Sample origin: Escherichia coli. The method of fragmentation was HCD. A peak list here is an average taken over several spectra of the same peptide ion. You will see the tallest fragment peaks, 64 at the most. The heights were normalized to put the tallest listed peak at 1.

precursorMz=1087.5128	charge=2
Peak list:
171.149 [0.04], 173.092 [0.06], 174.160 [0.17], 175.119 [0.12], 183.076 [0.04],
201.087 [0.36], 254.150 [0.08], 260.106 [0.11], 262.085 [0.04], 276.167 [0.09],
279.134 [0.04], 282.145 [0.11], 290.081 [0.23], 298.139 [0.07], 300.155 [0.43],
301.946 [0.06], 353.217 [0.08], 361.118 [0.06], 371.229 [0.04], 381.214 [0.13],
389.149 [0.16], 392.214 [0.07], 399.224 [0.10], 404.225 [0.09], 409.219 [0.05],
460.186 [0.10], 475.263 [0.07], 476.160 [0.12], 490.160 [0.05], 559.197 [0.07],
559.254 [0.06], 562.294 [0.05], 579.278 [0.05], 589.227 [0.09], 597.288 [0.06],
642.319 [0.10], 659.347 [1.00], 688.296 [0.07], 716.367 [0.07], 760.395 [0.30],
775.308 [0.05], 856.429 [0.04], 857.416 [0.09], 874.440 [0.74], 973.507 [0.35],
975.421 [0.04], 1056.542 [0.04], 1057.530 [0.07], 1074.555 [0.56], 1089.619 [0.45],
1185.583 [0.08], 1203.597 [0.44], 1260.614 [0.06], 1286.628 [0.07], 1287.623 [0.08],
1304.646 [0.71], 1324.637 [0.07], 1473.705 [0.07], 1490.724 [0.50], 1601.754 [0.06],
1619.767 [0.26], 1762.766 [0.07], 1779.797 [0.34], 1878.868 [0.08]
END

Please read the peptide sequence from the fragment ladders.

Precursor at m/z 1087.5128 and 2+, hence neutral mass 2173.011 Da.

Start at 19.018 (water plus a proton) and follow the y series from the C-terminus:
y1 175.119: +156.101 = R
y2 276.167: +101.048 = T
y3 404.225: +128.058 = Q
y4 475.263: +71.038 = A
y5 562.294: +87.031 = S
y6 659.347: +97.053 = P
y7 760.395: +101.048 = T
y8 874.440: +114.045 = N
y9 973.507: +99.067 = V
y10 1074.555: +101.048 = T
y11 1203.597: +129.042 = E
y12 1304.646: +101.049 = T
y13 1490.724: +186.078 = W
y14 1619.767: +129.043 = E
y 1779.797: +160.030 = a gap consistent with C + G
Subtracting the last y ion from MH+: 394.22 = a gap (residues unknown)

b ladder from the N-terminus, baseline proton = 1.007:
b 183.076: +182.069 = a gap (residues unknown)
b 282.145: +99.069 = V

Joining the ladders at b 282.145 and y 1779.797: 113.08 = L/I

What the steps support is [gap 182.069]VL[gap 160.030]EWTETVNTPSAQTR; they leave the rest open. Leu and Ile weigh the same, so both are written L.

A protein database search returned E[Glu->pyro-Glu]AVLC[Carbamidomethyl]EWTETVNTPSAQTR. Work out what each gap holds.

182.069 Da is E[Glu->pyro-Glu]A, whose residues add up to 182.069.
160.030 Da is C[Carbamidomethyl], whose residues add up to 160.031.
The whole peptide comes to 2173.011 Da, against 2173.011 measured.

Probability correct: 99%
Annotation: 175.119 (y1); 183.076 (b2); 254.150 (a3); 262.085 (int. C[Carbamidomethyl]E-CO); 276.167 (y2); 282.145 (b3); 290.081 (int. C[Carbamidomethyl]E); 404.225 (y3); 475.263 (y4); 476.160 (int. C[Carbamidomethyl]EW); 562.294 (y5); 642.319 (y6-NH3); 659.347 (y6); 760.395 (y7); 856.429 (y8-H2O); 857.416 (y8-NH3); 874.440 (y8); 973.507 (y9); 1056.542 (y10-H2O); 1057.530 (y10-NH3); 1074.555 (y10); 1185.583 (y11-H2O); 1203.597 (y11); 1286.628 (y12-H2O); 1287.623 (y12-NH3); 1304.646 (y12); 1473.705 (y13-NH3); 1490.724 (y13); 1601.754 (y14-H2O); 1619.767 (y14); 1762.766 (y15-NH3); 1779.797 (y15)